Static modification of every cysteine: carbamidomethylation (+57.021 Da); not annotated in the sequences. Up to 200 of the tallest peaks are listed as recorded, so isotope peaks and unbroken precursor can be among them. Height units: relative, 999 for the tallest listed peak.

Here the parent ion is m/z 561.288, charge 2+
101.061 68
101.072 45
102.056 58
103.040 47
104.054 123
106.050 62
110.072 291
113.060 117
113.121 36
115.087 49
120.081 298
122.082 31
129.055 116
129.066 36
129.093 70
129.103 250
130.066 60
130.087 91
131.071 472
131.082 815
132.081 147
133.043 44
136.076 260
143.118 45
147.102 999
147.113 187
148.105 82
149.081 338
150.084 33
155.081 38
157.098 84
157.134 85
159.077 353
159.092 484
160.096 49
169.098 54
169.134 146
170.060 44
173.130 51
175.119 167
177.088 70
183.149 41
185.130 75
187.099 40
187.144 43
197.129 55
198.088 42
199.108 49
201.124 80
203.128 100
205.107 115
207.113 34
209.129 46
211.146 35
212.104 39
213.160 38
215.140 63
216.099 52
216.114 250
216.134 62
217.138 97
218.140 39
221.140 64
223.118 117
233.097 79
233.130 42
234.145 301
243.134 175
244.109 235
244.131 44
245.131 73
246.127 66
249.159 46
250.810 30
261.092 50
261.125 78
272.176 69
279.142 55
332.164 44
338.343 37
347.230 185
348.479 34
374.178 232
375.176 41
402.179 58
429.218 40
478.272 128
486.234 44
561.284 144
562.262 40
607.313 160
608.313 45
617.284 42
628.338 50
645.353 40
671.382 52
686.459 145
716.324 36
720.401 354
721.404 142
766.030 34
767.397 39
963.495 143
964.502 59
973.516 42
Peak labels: 147.113: y1 | 234.145: y2 | 347.230: y3 | 478.272: y4 | 607.313: y5 | 720.401: y6 | 963.495: y8 | 159.077: b2 | 216.099: b3 | 402.179: b4 | 129.103: y1-H2O | 130.087: y1-NH3 | 216.134: y2-H2O | 198.088: b3-H2O | 131.082: a2 | 332.164: internal MLS | 374.178: internal LEM | 429.218: internal WLE | 486.234: internal GWLE | 102.056: imm. E | 104.054: imm. M | 159.092: imm. W | 160.096: imm. W isotope | 608.313: y5 isotope | 721.404: y6 isotope | 964.502: y8 isotope
Interpretation: SAGWLEMLSK
Estimated probability: 0.99
Modified residues: none; Calculated monoisotopic mass: 1120.5587 Da; Explained intensity: 37%; Bond coverage: 8 of 9; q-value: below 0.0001; Species: Chlamydomonas reinhardtii

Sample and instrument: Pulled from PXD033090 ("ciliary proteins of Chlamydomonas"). Sample: Chlamydomonas reinhardtii. Sample details: strain: 21gr (CC-1690, mt+); genotype: wild type; material: cilia. Proteins were cut into peptides with trypsin. Acquisition details: instrument Q Exactive HF, fragmentation HCD.